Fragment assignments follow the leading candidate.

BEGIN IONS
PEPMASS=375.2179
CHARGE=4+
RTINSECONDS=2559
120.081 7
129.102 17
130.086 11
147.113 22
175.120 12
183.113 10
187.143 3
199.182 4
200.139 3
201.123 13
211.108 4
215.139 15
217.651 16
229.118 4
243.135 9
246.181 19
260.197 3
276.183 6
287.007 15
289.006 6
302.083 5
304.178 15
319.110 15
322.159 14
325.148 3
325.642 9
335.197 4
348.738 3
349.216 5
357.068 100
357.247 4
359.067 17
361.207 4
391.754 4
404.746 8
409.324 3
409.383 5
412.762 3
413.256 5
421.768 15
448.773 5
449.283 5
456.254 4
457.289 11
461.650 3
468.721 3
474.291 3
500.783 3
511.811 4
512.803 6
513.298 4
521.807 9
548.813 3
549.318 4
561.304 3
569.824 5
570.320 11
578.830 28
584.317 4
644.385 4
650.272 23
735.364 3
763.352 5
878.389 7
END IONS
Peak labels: 175.120 -> y(1) +R, 357.247 -> y(5)^2+, 421.768 -> y(6)^2+ +E, 457.289 -> y(7)^2+ +A, 521.807 -> y(8)^2+ +E, 578.830 -> y(9)^2+ +N, 243.135 -> b(2) +LE, 456.254 -> b(4) +VN, 584.317 -> b(10)^2+, 348.738 -> y(5)-NH3^2+, 412.762 -> y(6)-H2O^2+, 413.256 -> y(6)-NH3^2+, 448.773 -> y(7)-NH3^2+, 512.803 -> y(8)-H2O^2+, 513.298 -> y(8)-NH3^2+, 569.824 -> y(9)-H2O^2+, 570.320 -> y(9)-NH3^2+, 215.139 -> a(2)
Proposed peptide: LEVNEAELLRRR
Conf.: secure, 99%
PTMs: none; Theoretical neutral mass: 1496.8423 Da; Precursor error: +0.1 ppm; Cleavages seen: 8 of 11; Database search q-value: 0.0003; Protein's organism: Mus musculus; Neutral mass: 1496.842 Da; Order taken from the database: L1-E2, L8-R10

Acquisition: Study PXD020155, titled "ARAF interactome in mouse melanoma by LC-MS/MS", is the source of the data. The specimen is from Mus musculus. Conditions of this sample: strain: NRAS-mutated mouse melanoma cells; material: cultured melanoma cells; medium: HAM F-12 with 10% fetal bovine serum; extract: anti-ARAF immunoprecipitation, on-bead tryptic digest. Digestion of the proteins employed trypsin. These are HCD spectra acquired on Q Exactive HF-X.